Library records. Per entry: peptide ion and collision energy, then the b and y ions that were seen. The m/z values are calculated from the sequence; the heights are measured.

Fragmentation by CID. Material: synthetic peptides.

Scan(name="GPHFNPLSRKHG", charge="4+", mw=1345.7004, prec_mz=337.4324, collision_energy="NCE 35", mz_values=[114.403, 146.574, 155.081, 166.436, 171.100, 213.098, 220.108, 233.142, 249.151, 265.493, 277.130, 292.140, 292.667, 303.507, 325.656, 341.193, 349.209, 378.877, 382.198, 397.735, 398.216, 424.563, 430.567, 439.209, 454.757, 497.294, 528.291, 553.252, 567.812, 584.326, 596.820, 636.341, 650.305, 697.410], intensity_values=[1, 1, 1, 1, 1, 8, 1, 1, 1, 78, 3, 4, 16, 3, 11, 1, 11, 3, 3, 100, 54, 5, 10, 19, 3, 1, 1, 7, 1, 2, 1, 1, 1, 1], ann=["y3^3", "b3^2", "b2", "y4^3", "y3^2", "y2", "b4^2", "y6^3", "y4^2", "y7^3", "b5^2", "b3", "y5^2", "y8^3", "b6^2", "y3", "y6^2", "b10^3", "b7^2", "y7^2", "y10^3", "b11^3", "y11^3", "b4", "y8^2", "y4", "y9^2", "b5", "b10^2", "y5", "y10^2", "b11^2", "b6", "y6"])

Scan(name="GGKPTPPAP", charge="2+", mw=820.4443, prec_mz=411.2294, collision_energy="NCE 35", mz_values=[116.071, 187.108, 243.145, 269.653, 284.160, 318.179, 340.198, 353.698, 354.208, 381.213, 441.246, 482.261, 538.298, 579.314, 635.351, 706.388, 707.409], intensity_values=[1, 1, 5, 1, 1, 5, 2, 21, 21, 12, 10, 1, 1, 15, 3, 100, 49], ann=["y1", "y2", "b3", "b6^2", "y3", "b7^2", "b4", "b8^2", "y7^2", "y4", "b5", "y5", "b6", "y6", "b7", "b8", "y7"])

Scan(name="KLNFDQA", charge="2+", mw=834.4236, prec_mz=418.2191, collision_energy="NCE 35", mz_values=[218.114, 242.186, 252.152, 309.666, 333.140, 356.229, 373.695, 480.209, 503.298, 594.252, 618.325, 707.336, 746.383], intensity_values=[9, 18, 1, 4, 24, 52, 100, 21, 53, 13, 47, 19, 94], ann=["y2", "b2", "b4^2", "b5^2", "y3", "b3", "b6^2", "y4", "b4", "y5", "b5", "y6", "b6"])

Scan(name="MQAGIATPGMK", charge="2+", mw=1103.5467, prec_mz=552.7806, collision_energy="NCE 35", mz_values=[260.106, 267.141, 278.153, 331.143, 335.175, 359.202, 388.165, 423.231, 432.228, 487.260, 501.249, 533.275, 572.286, 604.312, 673.334, 717.396, 770.387, 774.418, 827.408, 845.455, 958.448, 973.514], intensity_values=[36, 1, 1, 21, 1, 1, 4, 1, 21, 11, 27, 19, 7, 59, 8, 9, 1, 41, 2, 100, 3, 4], ann=["b2", "y5^2", "y2", "b3", "y3", "y7^2", "b4", "y9^2", "y4", "y10^2", "b5", "y5", "b6", "y6", "b7", "y7", "b8", "y8", "b9", "y9", "b10", "y10"])

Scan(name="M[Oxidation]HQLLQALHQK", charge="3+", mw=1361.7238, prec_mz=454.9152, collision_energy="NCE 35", mz_values=[138.089, 147.113, 206.619, 207.084, 263.161, 263.626, 275.171, 285.102, 298.679, 320.168, 362.709, 384.197, 412.230, 413.160, 419.251, 419.716, 475.793, 476.258, 525.314, 526.244, 539.822, 544.787, 596.352, 608.352, 608.816, 639.328, 724.410, 767.387, 837.494, 838.424, 950.578, 951.508], intensity_values=[1, 2, 4, 1, 11, 11, 17, 17, 14, 24, 14, 21, 37, 16, 27, 29, 12, 12, 41, 100, 36, 39, 98, 21, 28, 49, 51, 11, 2, 13, 1, 7], ann=["y2^2", "y1", "y3^2", "b3^2", "y4^2", "b4^2", "y2", "b2", "y5^2", "b5^2", "y6^2", "b6^2", "y3", "b3", "y7^2", "b7^2", "y8^2", "b8^2", "y4", "b4", "y9^2", "b9^2", "y5", "y10^2", "b10^2", "b5", "y6", "b6", "y7", "b7", "y8", "b8"])

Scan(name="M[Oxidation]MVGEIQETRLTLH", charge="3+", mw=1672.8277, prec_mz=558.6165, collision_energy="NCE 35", mz_values=[156.077, 242.150, 269.161, 279.083, 320.200, 370.724, 378.152, 435.173, 435.246, 483.293, 499.275, 564.216, 596.278, 620.338, 639.394, 648.849, 652.820, 677.300, 698.383, 703.344, 740.441, 759.886, 763.903, 805.358, 869.484, 934.401, 997.543, 1035.448, 1110.627, 1191.550], intensity_values=[1, 1, 3, 10, 1, 3, 18, 2, 2, 1, 5, 1, 1, 5, 1, 100, 1, 1, 77, 2, 1, 1, 9, 1, 1, 1, 1, 1, 1, 1], ann=["y1", "y4^2", "y2", "b2", "y5^2", "y6^2", "b3", "b4", "y7^2", "y4", "y8^2", "b5", "b10^2", "y10^2", "y5", "y11^2", "b11^2", "b6", "y12^2", "b12^2", "y6", "b13^2", "y13^2", "b7", "y7", "b8", "y8", "b9", "y9", "b10"])

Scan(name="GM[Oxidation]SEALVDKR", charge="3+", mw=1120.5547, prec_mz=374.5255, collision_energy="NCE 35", mz_values=[152.111, 175.119, 205.064, 209.624, 259.158, 292.096, 303.214, 315.700, 351.219, 415.740, 418.241, 421.139, 459.256, 474.229, 492.176, 517.309, 532.774, 605.260, 630.393, 701.430, 704.328, 819.355], intensity_values=[1, 1, 7, 1, 2, 1, 4, 2, 5, 6, 2, 1, 100, 1, 1, 1, 1, 1, 1, 1, 1, 1], ann=["y2^2", "y1", "b2", "y3^2", "y4^2", "b3", "y2", "y5^2", "y6^2", "y7^2", "y3", "b4", "y8^2", "b9^2", "b5", "y4", "y9^2", "b6", "y5", "y6", "b7", "b8"])

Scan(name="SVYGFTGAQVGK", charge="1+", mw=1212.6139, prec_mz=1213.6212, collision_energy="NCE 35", mz_values=[431.261, 502.298, 559.320, 655.309, 660.367, 712.330, 783.367, 807.436, 864.457, 911.426, 1010.494, 1027.521, 1067.516, 1126.589], intensity_values=[17, 9, 42, 2, 50, 8, 14, 27, 65, 32, 52, 100, 10, 2], ann=["y4", "y5", "y6", "b6", "y7", "b7", "b8", "y8", "y9", "b9", "b10", "y10", "b11", "y11"])

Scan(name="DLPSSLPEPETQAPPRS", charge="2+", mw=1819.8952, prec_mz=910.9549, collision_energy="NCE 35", mz_values=[262.151, 326.171, 359.204, 413.203, 443.225, 456.257, 491.751, 500.235, 527.294, 604.799, 613.319, 655.352, 661.341, 704.857, 710.372, 748.373, 756.400, 796.899, 839.415, 853.441, 858.434, 885.442, 936.467, 982.495, 1065.510, 1111.538, 1166.558, 1208.591, 1294.616, 1321.675, 1365.653, 1408.707, 1462.706, 1495.739, 1559.759, 1592.792, 1705.875, 1715.860], intensity_values=[1, 1, 1, 1, 1, 17, 1, 1, 5, 2, 14, 1, 2, 1, 1, 1, 4, 52, 5, 4, 6, 1, 1, 21, 2, 2, 1, 100, 3, 4, 16, 2, 1, 1, 1, 1, 1, 1], ann=["y2", "b3", "y3", "b4", "y8^2", "y4", "y9^2", "b5", "y5", "y11^2", "b6", "y6", "y12^2", "y13^2", "b7", "y14^2", "y7", "y15^2", "b8", "y16^2", "b16^2", "y8", "b9", "y9", "b10", "y10", "b11", "y11", "b12", "y12", "b13", "y13", "b14", "y14", "b15", "y15", "y16", "b16"])

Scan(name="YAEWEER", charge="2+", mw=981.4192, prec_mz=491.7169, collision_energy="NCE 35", mz_values=[175.119, 235.108, 304.162, 310.145, 364.150, 374.667, 410.185, 433.204, 550.230, 619.283, 679.272, 748.326, 808.315, 819.363], intensity_values=[4, 45, 14, 1, 21, 3, 1, 20, 6, 52, 5, 100, 2, 13], ann=["y1", "b2", "y2", "y4^2", "b3", "y5^2", "y6^2", "y3", "b4", "y4", "b5", "y5", "b6", "y6"])

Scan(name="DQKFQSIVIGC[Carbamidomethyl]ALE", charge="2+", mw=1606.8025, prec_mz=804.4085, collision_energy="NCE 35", mz_values=[244.093, 261.145, 332.182, 372.188, 424.219, 492.212, 519.256, 530.295, 549.234, 558.806, 638.821, 647.315, 662.318, 674.340, 682.866, 730.882, 734.347, 746.895, 761.386, 847.431, 874.470, 946.499, 961.502, 1059.583, 1089.561, 1116.605, 1236.629, 1276.635, 1347.673, 1364.724, 1460.757, 1492.783], intensity_values=[2, 5, 4, 4, 1, 4, 9, 2, 39, 2, 3, 27, 68, 21, 6, 33, 8, 11, 91, 60, 9, 55, 26, 100, 10, 7, 10, 9, 11, 5, 1, 1], ann=["b2", "y2", "y3", "b3", "b7^2", "y4", "b4", "b9^2", "y5", "b10^2", "b11^2", "b5", "y6", "b12^2", "y12^2", "b13^2", "b6", "y13^2", "y7", "b7", "y8", "b8", "y9", "b9", "y10", "b10", "y11", "b11", "b12", "y12", "b13", "y13"])